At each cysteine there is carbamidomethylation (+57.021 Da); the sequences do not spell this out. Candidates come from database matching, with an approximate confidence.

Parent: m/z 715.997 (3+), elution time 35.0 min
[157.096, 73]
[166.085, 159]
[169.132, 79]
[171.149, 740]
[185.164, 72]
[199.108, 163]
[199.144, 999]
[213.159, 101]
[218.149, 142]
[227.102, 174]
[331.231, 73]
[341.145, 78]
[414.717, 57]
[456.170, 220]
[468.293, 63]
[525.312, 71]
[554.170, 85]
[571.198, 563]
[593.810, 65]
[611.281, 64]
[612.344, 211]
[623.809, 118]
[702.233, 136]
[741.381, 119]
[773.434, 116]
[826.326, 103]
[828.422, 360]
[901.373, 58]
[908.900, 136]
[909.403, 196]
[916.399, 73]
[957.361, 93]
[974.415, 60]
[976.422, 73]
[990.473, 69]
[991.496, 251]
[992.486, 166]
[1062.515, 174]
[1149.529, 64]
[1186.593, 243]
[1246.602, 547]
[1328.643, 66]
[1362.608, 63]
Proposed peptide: VVMPENDDPSAYSESGHIAK
Assignment confidence: 0.99
Elemental formula: C91H140N24O34S | Intensity explained: 73% | Backbone bonds with an ion: 12 of 19 | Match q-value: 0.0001 | From protein: Nucleoside phosphorylase domain-containing protein (ASPBRDRAFT_656341, A0A1L9V2I8) | Residues: 272-291 | Observed mass: 2144.969 Da | Order not fixed by the main ion series: P4-D8, P9-S10, A19-K20
Interpreted peaks: 218.149 y2; 331.231 y3; 468.293 y4; 525.312 y5; 612.344 y6; 741.381 y7; 828.422 y8; 414.717 y8(2+); 991.496 y9; 1062.515 y10; 1246.602 y12; 623.809 y12(2+); 908.900 y17(2+); 974.415 y18(2+); 199.144 b2; 171.149 a2; 199.108 int(PE-CO); 227.102 int(PE); 341.145 int(PEN); 456.170 int(PEND); 571.198 int(PENDD); 909.403 y17(2+) M+1

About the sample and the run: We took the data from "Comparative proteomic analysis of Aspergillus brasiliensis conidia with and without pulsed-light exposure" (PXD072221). Taxon: Aspergillus brasiliensis CBS 101740. The sample: strain: CBS 101740; material: conidia; treatment: pulsed light; dose: 1.24 J/cm2. The protein sample was treated with trypsin for digestion. Spectra were acquired on Q Exactive HF.